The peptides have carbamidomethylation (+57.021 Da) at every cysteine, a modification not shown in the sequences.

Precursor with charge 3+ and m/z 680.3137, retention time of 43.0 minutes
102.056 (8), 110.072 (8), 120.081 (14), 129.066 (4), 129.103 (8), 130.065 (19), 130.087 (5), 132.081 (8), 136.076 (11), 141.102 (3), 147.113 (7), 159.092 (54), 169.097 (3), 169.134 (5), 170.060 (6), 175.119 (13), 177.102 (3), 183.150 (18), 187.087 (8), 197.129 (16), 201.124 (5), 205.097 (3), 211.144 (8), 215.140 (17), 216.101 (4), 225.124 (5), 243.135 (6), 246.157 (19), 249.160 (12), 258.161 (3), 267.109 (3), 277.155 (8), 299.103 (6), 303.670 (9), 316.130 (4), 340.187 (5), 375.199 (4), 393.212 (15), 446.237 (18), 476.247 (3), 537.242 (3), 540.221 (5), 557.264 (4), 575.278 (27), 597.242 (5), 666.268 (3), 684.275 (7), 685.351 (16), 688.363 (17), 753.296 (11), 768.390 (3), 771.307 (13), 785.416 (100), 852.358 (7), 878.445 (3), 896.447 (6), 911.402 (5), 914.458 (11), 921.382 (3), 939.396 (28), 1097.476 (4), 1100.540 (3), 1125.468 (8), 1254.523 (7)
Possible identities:
#1 SWEHGSSPAWEPLEAEAR (confident)
Molecular formula: C90H127N25O30
Error: +0.6 ppm
Matched intensity: 71%
From protein: 5'-3' exonuclease PLD4 (PLD4, Q96BZ4)
Protein's organism: Homo sapiens
Peak assignments:
102.056 8 imm(E)
110.072 8 imm(H)
120.081 14 unassigned
129.066 4 unassigned
129.103 8 unassigned
130.065 19 unassigned
130.087 5 unassigned
132.081 8 unassigned
136.076 11 unassigned
141.102 3 int(PA-CO)
147.113 7 unassigned
159.092 54 imm(W)
169.097 3 int(PA)
169.134 5 unassigned
170.060 6 unassigned
175.119 13 y1
177.102 3 unassigned
183.150 18 int(PL-CO)
187.087 8 unassigned
197.129 16 unassigned
201.124 5 unassigned
205.097 3 unassigned
211.144 8 int(PL)
215.140 17 int(LE-CO)
216.101 4 unassigned
225.124 5 int(LE-H2O)
243.135 6 int(LE)
246.157 19 y2
249.160 12 unassigned
258.161 3 unassigned
267.109 3 int(EH)
277.155 8 unassigned
299.103 6 unassigned
303.670 9 unassigned
316.130 4 int(WE)
340.187 5 int(EPL)
375.199 4 y3
393.212 15 y7^2+
446.237 18 y4
476.247 3 unassigned
537.242 3 unassigned
540.221 5 b4
557.264 4 y5-H2O
575.278 27 y5
597.242 5 b5
666.268 3 b6-H2O
684.275 7 b6
685.351 16 unassigned
688.363 17 y6
753.296 11 b7-H2O
768.390 3 y7-NH3
771.307 13 b7
785.416 100 y7
852.358 7 unassigned
878.445 3 unassigned
896.447 6 y8-H2O
911.402 5 a9
914.458 11 y8
921.382 3 b9-H2O
939.396 28 b9
1097.476 4 a10
1100.540 3 y9
1125.468 8 b10
1254.523 7 b11

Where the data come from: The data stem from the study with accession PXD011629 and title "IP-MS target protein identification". Experimental condition: material: SDS-PAGE gel band of immunoprecipitate; treatment: immunoprecipitation with monoclonal antibody; extract: antibody pull-down, in-gel digest. Proteolysis: trypsin. Frag. method: HCD.